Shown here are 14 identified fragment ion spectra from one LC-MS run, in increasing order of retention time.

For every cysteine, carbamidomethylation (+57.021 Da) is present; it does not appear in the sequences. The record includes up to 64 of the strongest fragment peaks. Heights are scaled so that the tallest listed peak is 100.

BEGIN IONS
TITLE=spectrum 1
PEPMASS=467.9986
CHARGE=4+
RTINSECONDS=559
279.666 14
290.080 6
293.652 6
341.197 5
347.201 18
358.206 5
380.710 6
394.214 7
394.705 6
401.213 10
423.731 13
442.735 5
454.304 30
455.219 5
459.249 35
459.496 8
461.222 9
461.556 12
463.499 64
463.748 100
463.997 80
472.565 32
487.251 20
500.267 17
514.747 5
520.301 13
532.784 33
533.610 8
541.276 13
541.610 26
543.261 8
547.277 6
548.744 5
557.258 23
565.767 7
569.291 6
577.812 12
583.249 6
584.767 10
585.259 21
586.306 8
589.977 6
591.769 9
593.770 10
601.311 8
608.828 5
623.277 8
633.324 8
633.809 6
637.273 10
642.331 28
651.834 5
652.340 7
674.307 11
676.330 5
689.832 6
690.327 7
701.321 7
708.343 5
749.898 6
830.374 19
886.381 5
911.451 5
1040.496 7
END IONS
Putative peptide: QGGKPVTHFAGGVSNTRR
How sure: strong
Matched intensity: 43% | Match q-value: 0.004
Assignments: y8(2+) = 423.73, y9(2+) +A = 459.25, y10(2+) +F = 532.78, y11(2+) +H = 601.31, y11(3+) = 401.21, y12(2+) +T = 651.83, y14(2+) +PV = 749.90, y14(3+) = 500.27, b12(2+) = 569.29, b8-H2O(2+) = 394.21, b8-NH3(2+) = 394.71, p-H2O(4+) = 463.50, p-NH3(4+) = 463.75, p-NH3(4+) isotope = 464.00, y12(2+) isotope = 652.34

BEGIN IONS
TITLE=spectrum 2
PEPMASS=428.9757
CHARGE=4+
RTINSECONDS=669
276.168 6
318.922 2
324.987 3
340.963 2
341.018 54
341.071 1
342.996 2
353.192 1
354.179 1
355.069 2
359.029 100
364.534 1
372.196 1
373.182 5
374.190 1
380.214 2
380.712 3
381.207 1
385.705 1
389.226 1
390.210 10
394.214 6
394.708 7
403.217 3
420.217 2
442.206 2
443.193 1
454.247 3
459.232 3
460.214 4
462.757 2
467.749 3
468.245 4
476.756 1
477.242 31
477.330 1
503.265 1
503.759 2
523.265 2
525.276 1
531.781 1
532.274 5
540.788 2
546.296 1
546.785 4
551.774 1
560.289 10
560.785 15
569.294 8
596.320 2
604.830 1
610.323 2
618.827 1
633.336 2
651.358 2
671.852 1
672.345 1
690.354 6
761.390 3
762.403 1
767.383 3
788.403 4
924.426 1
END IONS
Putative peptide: QGGKPVTHFAGGVSNTR
How sure: very strong
Matched intensity: 43% | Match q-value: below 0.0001
Assignments: y2 +TR = 276.17, y3 +N = 390.21, y4 +S = 477.24, y6 +GV = 633.34, y7 +G = 690.35, y8 +A = 761.39, y10(2+) +HF = 523.27, y13(2+) +PVT = 671.85, b8(2+) = 403.22, b9(2+) +F = 476.76, b11(2+) +AG = 540.79, b12(2+) +G = 569.29, b13(2+) +V = 618.83, y3-H2O = 372.20, y3-NH3 = 373.18, y4-H2O = 459.23, y4-NH3 = 460.21, y7-H2O = 672.35, b4-H2O = 353.19, b4-NH3 = 354.18, b7-NH3 = 651.36, b8-NH3 = 788.40, b8-H2O(2+) = 394.21, b8-NH3(2+) = 394.71, b9-H2O(2+) = 467.75, b9-NH3(2+) = 468.25, b10-H2O(2+) = 503.27, b10-NH3(2+) = 503.76, b11-H2O(2+) = 531.78, b11-NH3(2+) = 532.27, b12-H2O(2+) = 560.29, b12-NH3(2+) = 560.79, b13-NH3(2+) = 610.32

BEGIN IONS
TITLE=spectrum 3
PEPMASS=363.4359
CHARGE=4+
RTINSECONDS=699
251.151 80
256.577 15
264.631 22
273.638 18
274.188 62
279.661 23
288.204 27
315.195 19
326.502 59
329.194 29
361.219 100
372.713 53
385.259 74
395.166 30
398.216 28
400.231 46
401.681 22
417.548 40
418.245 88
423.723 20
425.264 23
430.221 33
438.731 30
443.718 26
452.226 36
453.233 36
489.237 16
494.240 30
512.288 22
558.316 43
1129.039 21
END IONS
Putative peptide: LHVAHVSCEGSVR
How sure: very strong
Matched intensity: 47% | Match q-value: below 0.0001
Assignments: y2 +VR = 274.19, y3 +S = 361.22, y4 +G = 418.25, b2 +LH = 251.15, b5 +VAH = 558.32, b5(2+) = 279.66, b6(2+) +V = 329.19, b7(2+) +S = 372.71, y4-H2O = 400.23, b8-H2O(2+) = 443.72

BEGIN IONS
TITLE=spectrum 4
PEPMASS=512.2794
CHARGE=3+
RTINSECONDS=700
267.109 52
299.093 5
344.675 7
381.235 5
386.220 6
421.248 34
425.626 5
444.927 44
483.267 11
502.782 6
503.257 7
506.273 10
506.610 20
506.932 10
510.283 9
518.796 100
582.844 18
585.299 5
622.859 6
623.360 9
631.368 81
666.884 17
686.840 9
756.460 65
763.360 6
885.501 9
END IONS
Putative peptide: SDAPKPFLHRPNR
How sure: strong
Matched intensity: 64% | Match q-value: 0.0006
Assignments: y3 +PNR = 386.22, y8(2+) = 518.80, y9(2+) +K = 582.84, y10(2+) +P = 631.37, y10(3+) = 421.25, y11(2+) +A = 666.88, y11(3+) = 444.93, y12(3+) +D = 483.27, y8-NH3(2+) = 510.28, y10-NH3(2+) = 622.86, p-H2O(3+) = 506.27, p-NH3(3+) = 506.61

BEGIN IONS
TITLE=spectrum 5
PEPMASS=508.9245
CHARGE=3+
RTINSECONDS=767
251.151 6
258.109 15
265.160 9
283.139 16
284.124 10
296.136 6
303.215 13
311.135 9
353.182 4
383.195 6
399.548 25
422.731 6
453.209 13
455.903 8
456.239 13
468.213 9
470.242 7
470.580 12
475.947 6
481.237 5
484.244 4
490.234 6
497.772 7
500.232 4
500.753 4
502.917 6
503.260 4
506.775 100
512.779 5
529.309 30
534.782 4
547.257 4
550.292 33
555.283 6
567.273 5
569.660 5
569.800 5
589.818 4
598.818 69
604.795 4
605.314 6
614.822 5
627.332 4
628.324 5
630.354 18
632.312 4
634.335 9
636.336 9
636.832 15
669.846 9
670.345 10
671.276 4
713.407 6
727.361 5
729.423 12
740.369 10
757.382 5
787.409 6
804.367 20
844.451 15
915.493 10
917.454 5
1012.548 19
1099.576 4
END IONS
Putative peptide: EGAAPSPADVTPEKR
How sure: very strong
Matched intensity: 61% | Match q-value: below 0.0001
Assignments: y2 +KR = 303.22, y4 +PE = 529.31, y4(2+) = 265.16, y5 +T = 630.35, y6 +V = 729.42, y7 +D = 844.45, y7(2+) = 422.73, y8 +A = 915.49, y9 +P = 1012.55, y9(2+) = 506.78, y10 +S = 1099.58, y10(2+) = 550.29, y11(2+) +P = 598.82, y12(2+) +A = 634.34, y13(2+) +A = 669.85, b3 +EGA = 258.11, y9-H2O(2+) = 497.77, y11-H2O(2+) = 589.82, b4-H2O = 311.14, p-H2O(3+) = 502.92, int PAD = 284.12, int APSP = 353.18, int PADV = 383.20, int PSPAD = 468.21, int PADVT = 484.24, y13(2+) isotope = 670.35

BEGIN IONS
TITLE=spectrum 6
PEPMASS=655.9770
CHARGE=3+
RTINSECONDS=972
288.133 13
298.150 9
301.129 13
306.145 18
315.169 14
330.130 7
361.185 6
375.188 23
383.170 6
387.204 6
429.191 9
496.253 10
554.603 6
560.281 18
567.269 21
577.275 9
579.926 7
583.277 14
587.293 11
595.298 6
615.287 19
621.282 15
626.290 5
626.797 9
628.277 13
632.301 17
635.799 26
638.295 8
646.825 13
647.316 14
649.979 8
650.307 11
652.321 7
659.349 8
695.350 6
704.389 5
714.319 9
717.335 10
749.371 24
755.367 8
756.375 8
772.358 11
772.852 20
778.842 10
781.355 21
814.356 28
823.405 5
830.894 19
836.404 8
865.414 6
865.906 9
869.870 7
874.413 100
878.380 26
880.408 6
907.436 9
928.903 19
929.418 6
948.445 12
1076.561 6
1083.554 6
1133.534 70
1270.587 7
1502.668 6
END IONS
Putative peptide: AFSVQYHPEASPGPHDAR
How sure: very strong
Matched intensity: 62% | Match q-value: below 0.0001
Assignments: y3 +DAR = 361.19, y5 +PH = 595.30, y5(2+) = 298.15, y6 +G = 652.32, y7 +P = 749.37, y7(2+) = 375.19, y8 +S = 836.40, y9 +A = 907.44, y11 +PE = 1133.53, y11(2+) = 567.27, y12 +H = 1270.59, y12(2+) = 635.80, y13(2+) +Y = 717.34, y14(2+) +Q = 781.36, y15(2+) +V = 830.89, y16(2+) +S = 874.41, y16(3+) = 583.28, y17(3+) +F = 632.30, b3 +AFS = 306.15, y5-H2O = 577.28, y12-H2O(2+) = 626.80, y14-H2O(2+) = 772.36, y14-NH3(2+) = 772.85, y16-H2O(2+) = 865.41, y16-NH3(2+) = 865.91, b3-H2O = 288.13, b4-H2O = 387.20, p-H2O(3+) = 649.98, p-NH3(3+) = 650.31, int YH = 301.13, int SVQ = 315.17, int QYH = 429.19

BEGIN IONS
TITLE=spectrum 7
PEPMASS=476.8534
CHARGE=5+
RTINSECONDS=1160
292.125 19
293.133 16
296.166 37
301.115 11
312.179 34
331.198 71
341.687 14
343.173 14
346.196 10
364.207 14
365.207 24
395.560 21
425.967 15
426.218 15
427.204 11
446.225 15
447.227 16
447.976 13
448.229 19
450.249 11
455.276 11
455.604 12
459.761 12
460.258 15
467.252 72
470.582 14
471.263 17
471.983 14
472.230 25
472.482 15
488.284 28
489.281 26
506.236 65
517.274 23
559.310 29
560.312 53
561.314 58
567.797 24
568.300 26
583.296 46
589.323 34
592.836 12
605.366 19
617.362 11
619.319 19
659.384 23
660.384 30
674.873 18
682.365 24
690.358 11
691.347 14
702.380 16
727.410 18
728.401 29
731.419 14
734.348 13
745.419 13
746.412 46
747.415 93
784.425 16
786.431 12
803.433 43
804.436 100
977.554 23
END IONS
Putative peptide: GREYIDGQLDAGKPVVVGVDHR
How sure: very strong
Matched intensity: 23% | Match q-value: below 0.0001
Assignments: y2 +HR = 312.18, y3 +D = 427.20, y5 +GV = 583.30, y6 +V = 682.37, y6(2+) = 341.69, y9 +PVV = 977.55, y9(2+) = 489.28, y12(2+) +AGK = 617.36, y13(2+) +D = 674.87, y13(3+) = 450.25, y14(2+) +L = 731.42, b3 +GRE = 343.17, b4 +Y = 506.24, b5 +I = 619.32, b6 +D = 734.35, b20(3+) = 690.36, y15-H2O(2+) = 786.43, int DGQ = 301.12

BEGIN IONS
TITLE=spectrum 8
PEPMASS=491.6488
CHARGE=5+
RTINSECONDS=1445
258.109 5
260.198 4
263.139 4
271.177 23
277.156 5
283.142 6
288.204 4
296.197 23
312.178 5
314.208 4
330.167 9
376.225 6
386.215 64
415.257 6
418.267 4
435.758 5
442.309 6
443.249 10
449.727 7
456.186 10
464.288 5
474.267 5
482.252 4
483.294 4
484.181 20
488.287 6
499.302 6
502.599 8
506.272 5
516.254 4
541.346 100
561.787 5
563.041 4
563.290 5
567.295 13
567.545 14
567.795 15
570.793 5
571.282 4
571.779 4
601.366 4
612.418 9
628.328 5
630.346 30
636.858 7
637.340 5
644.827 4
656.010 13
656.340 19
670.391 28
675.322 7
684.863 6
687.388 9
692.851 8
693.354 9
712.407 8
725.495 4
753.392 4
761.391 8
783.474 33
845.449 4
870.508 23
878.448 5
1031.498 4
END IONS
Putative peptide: GMDGKPIKDQPFELHMPDGTIK
How sure: strong
Matched intensity: 18% | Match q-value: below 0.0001
Assignments: y2 +IK = 260.20, y4 +GT = 418.27, y6 +PD = 630.35, y7 +M = 761.39, y8(2+) +H = 449.73, y9(2+) +L = 506.27, y10(2+) +E = 570.79, y12(2+) +PF = 692.85, y15(2+) +KDQ = 878.45, y17(3+) +PI = 656.01, y10-H2O(2+) = 561.79, y17(3+) isotope = 656.34, y12(2+) isotope = 693.35
Another precursor seems to contribute: LSLEPVAVR [z=2] - b3 = 314.21, b4 = 443.25, y5 = 541.35, y6 = 670.39, y7 = 783.47, y8 = 870.51

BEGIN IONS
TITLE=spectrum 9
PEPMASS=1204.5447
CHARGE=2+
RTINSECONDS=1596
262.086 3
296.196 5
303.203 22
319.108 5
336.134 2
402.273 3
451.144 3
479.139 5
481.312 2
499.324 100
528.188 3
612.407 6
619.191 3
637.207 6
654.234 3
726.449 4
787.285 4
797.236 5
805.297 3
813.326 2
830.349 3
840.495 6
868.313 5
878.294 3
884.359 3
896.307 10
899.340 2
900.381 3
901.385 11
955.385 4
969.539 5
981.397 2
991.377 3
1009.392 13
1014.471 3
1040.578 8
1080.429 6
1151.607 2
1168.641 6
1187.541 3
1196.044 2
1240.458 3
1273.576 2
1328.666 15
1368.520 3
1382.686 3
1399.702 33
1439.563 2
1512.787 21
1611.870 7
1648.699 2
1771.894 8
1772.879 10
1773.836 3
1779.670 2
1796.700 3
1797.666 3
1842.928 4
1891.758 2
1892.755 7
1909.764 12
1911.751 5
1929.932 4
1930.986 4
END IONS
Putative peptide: CTGCSACVIACQAENNIPVVGK
How sure: very strong
Matched intensity: 82% | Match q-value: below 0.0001
Assignments: y3 +VGK = 303.20, y4 +V = 402.27, y5 +P = 499.32, y6 +I = 612.41, y7 +N = 726.45, y8 +N = 840.50, y9 +E = 969.54, y10 +A = 1040.58, y11 +Q = 1168.64, y12 +C = 1328.67, y13 +A = 1399.70, y14 +I = 1512.79, y15 +V = 1611.87, y16 +C = 1771.89, y17 +A = 1842.93, y18 +S = 1929.93, b2 +CT = 262.09, b3 +G = 319.11, b4 +C = 479.14, b6 +SA = 637.21, b7 +C = 797.24, b8 +V = 896.31, b9 +I = 1009.39, b10 +A = 1080.43, b11 +C = 1240.46, b12 +Q = 1368.52, b13 +A = 1439.56, b16 +ENN = 1796.70, b17 +I = 1909.76, y11-NH3 = 1151.61, y13-NH3 = 1382.69, b6-H2O = 619.19, b8-H2O = 878.29, b9-H2O = 991.38, b16-NH3 = 1779.67, b17-H2O = 1891.76, b17-NH3 = 1892.76, a4 = 451.14, a8 = 868.31, a9 = 981.40, p-NH3(2+) = 1196.04, int PVV = 296.20

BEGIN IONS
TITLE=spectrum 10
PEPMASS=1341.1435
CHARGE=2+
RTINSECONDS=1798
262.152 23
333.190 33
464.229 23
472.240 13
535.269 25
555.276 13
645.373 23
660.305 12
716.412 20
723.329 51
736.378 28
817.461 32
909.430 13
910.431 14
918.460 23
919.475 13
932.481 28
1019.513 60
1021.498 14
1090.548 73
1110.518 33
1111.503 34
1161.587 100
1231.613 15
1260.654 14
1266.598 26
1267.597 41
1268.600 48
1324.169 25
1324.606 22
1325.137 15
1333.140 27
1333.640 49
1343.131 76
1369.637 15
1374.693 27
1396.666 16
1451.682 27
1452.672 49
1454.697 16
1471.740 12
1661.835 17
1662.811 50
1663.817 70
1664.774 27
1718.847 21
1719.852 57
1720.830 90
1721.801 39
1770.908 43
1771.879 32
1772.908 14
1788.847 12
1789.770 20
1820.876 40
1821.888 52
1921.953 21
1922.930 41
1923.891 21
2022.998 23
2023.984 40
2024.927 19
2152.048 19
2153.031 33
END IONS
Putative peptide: WTSGVETTTGPLGQGVSNSVGMAMASR
How sure: strong
Matched intensity: 17% | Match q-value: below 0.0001
Assignments: y2 +SR = 262.15, y3 +A = 333.19, y4 +M = 464.23, y5 +A = 535.27, y7 +GM = 723.33, y9 +SV = 909.43, y11 +SN = 1110.52, y13 +GV = 1266.60, y15 +GQ = 1451.68, y17 +PL = 1661.84, y18 +G = 1718.85, y19(2+) +T = 910.43, b6 = 660.31, b15-H2O = 1454.70

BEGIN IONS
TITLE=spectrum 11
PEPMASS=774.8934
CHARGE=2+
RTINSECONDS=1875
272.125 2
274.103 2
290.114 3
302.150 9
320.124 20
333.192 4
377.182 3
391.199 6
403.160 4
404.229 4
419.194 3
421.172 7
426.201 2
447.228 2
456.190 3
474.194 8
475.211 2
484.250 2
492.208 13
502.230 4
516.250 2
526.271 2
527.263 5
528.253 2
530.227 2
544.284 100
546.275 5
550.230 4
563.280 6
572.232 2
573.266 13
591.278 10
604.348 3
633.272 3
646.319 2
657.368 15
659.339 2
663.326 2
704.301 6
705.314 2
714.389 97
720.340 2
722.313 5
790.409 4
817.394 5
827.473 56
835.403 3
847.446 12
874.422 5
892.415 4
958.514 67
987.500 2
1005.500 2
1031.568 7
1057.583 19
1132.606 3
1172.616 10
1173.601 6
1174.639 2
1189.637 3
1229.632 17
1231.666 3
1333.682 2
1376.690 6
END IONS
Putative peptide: ATFGDVMLGIPSGGAR
How sure: very strong
Matched intensity: 82% | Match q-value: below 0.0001
Assignments: y5 = 447.23, y6 +P = 544.28, y7 +I = 657.37, y8 +G = 714.39, y9 +L = 827.47, y10 +M = 958.51, y11 +V = 1057.58, y12 +D = 1172.62, y13 +G = 1229.63, y14 +F = 1376.69, b4 = 377.18, b5 +D = 492.21, b6 +V = 591.28, b7 +M = 722.31, b8 +L = 835.40, b9 +G = 892.42, b10 +I = 1005.50, y6-H2O = 526.27, y6-NH3 = 527.26, b3-H2O = 302.15, b5-H2O = 474.19, b6-H2O = 573.27, b7-H2O = 704.30, b8-H2O = 817.39, b9-H2O = 874.42, b10-H2O = 987.50, a6 = 563.28, int GDV = 272.13, int FGD = 320.12, int FGDV = 419.19, int TFGD = 421.17

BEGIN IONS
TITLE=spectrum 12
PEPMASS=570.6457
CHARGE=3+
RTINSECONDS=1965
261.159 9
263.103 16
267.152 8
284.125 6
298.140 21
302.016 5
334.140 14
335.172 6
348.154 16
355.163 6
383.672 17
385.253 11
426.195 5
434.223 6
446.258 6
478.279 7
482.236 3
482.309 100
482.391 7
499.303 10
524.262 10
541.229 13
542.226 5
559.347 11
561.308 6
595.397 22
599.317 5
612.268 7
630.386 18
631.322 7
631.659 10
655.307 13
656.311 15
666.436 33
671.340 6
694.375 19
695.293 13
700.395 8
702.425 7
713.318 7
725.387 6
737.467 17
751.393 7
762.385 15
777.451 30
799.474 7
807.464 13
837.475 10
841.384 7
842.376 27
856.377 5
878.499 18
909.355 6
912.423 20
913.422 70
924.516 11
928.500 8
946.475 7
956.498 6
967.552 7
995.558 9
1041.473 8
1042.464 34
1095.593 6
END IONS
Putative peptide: LFPDAAADATAALPPLR
How sure: strong
Matched intensity: 26% | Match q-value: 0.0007
Assignments: y3 +PLR = 385.25, y4 +P = 482.31, y5 +L = 595.40, y6 +A = 666.44, y7 +A = 737.47, y15(2+) = 725.39, b2 +LF = 261.16, int PDA = 284.13, int PDAA = 355.16, int PDAAAD = 541.23
Another precursor seems to contribute: GSAFFAIDLAK [z=2] - y4 = 446.26, y5 = 559.35, y6 = 630.39, y7 = 777.45, y8 = 924.52, y9 = 995.56

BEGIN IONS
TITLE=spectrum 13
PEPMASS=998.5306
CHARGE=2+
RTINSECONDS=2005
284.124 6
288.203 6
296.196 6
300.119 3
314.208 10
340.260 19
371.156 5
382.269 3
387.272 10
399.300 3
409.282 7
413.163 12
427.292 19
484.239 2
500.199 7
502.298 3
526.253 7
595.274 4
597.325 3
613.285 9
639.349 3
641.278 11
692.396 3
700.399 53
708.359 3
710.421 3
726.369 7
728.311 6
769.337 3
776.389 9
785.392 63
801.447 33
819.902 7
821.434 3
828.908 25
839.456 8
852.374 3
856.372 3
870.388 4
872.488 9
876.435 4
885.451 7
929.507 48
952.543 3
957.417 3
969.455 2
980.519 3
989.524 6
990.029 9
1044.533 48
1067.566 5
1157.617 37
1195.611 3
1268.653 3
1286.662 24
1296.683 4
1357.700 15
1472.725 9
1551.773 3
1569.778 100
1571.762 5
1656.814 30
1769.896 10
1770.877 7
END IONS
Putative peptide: LLLSPDAELDGATPTDVLR
How sure: very strong
Matched intensity: 87% | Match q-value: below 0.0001
Assignments: y2 +LR = 288.20, y3 +V = 387.27, y4 +D = 502.30, y6 +PT = 700.40, y7 +T = 801.45, y8 +A = 872.49, y9 +G = 929.51, y10 +D = 1044.53, y11 +L = 1157.62, y12 +E = 1286.66, y13 +A = 1357.70, y14 +D = 1472.73, y15 +P = 1569.78, y15(2+) = 785.39, y16 +S = 1656.81, y16(2+) = 828.91, y17 +L = 1769.90, y17(2+) = 885.45, b3 +LLL = 340.26, b4 +S = 427.29, b8 = 839.46, b9 +L = 952.54, b10 +D = 1067.57, y12-H2O = 1268.65, y15-H2O = 1551.77, y15-H2O(2+) = 776.39, y16-H2O(2+) = 819.90, b4-H2O = 409.28, b7-H2O = 692.40, b8-H2O = 821.43, a4 = 399.30, p-H2O(2+) = 989.52, p-NH3(2+) = 990.03, int PDA = 284.12, int LLS-H2O = 296.20, int SPD = 300.12, int LLS = 314.21, int SPDA = 371.16, int PDAEL = 526.25, int PDAELD = 641.28

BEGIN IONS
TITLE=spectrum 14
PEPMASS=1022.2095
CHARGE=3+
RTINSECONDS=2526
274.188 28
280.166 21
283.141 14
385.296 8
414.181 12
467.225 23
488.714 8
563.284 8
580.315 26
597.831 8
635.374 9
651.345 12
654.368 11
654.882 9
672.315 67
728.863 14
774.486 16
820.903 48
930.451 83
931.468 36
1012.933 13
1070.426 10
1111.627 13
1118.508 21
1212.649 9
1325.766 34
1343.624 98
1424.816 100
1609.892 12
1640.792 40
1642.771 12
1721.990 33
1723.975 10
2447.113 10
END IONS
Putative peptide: [Gln->pyro-Glu]-QAVQGIAPLHITLVPSLPQGMPLTDDDVR
How sure: strong
Matched intensity: 79% | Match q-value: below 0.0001
Assignments: y2 +VR = 274.19, y8 = 930.45, y10 +GM = 1118.51, y12 +PQ = 1343.62, y12(2+) = 672.32, y13(2+) +L = 728.86, y15 +PS = 1640.79, y15(2+) = 820.90, b5 = 467.23, b6 +I = 580.32, b7 +A = 651.35, b11 = 1111.63, b13 +TL = 1325.77, b14 +V = 1424.82, b17 +PSL = 1721.99, b6-NH3 = 563.28, b12-H2O(2+) = 597.83, b13-H2O(2+) = 654.37, int PQG = 283.14, int PQGM = 414.18

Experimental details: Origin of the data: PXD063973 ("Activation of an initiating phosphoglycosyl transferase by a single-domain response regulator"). This one is from Myxococcus xanthus DK 1622. Experimental condition: strain: DK1622 background; material: cells. Peptides were produced with trypsin as the protease. Acquisition: HCD on Orbitrap Exploris 480.